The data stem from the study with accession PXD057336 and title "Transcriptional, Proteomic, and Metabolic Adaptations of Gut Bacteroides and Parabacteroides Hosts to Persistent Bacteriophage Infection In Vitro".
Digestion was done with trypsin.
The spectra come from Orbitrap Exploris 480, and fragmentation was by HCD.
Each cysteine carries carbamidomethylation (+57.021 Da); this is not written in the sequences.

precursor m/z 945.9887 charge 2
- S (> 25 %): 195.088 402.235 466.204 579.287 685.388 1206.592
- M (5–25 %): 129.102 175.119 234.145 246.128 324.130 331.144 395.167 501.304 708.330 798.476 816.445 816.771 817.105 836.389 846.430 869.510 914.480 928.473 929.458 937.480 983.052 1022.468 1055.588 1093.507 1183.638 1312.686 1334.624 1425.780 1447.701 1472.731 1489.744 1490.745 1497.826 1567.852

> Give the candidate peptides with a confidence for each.
GHEAAIEQWALPSVPASK
Estimated confidence: confident

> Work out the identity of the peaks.
129.10 → y1-H2O
195.09 → b2
234.15 → y2
324.13 → b3
395.17 → b4
402.24 → y4
466.20 → b5
501.30 → y5
579.29 → b6
685.39 → y7
708.33 → b7
798.48 → y8
836.39 → b8
869.51 → y9
937.48 → precursor-NH3(2+)
1022.47 → b9
1055.59 → y10
1093.51 → b10
1183.64 → y11
1206.59 → b11
1312.69 → y12
1425.78 → y13
1489.74 → b14
1490.75 → b14+i
1567.85 → y15